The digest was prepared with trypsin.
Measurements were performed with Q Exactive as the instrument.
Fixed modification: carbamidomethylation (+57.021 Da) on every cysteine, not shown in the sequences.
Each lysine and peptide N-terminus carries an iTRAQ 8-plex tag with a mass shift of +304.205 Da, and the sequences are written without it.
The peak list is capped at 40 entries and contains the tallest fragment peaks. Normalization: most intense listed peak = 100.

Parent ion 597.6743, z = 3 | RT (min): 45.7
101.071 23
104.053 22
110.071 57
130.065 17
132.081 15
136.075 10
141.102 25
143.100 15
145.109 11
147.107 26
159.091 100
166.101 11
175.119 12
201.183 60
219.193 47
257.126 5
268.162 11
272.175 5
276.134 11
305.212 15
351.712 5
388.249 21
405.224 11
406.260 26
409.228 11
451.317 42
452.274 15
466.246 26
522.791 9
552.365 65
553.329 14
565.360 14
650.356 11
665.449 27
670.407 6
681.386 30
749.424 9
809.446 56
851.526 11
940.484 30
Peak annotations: 451.317 -> y1 | 552.365 -> y2 | 665.449 -> y3 | 851.526 -> y4 | 406.260 -> b1 | 553.329 -> b2 | 681.386 -> b3 | 809.446 -> b4 | 940.484 -> b5 | 257.126 -> internal-QQ | 276.134 -> internal-FQ | 101.071 -> immonium Q | 104.053 -> immonium M | 159.091 -> immonium W | 305.212 -> whole tag
Top candidate: TFQQMWITK (confident)
PTMs: only the fixed ones
Share of listed intensity explained: 51%
Bonds covered: 8 of 8
Neutral mass: 1790.001 Da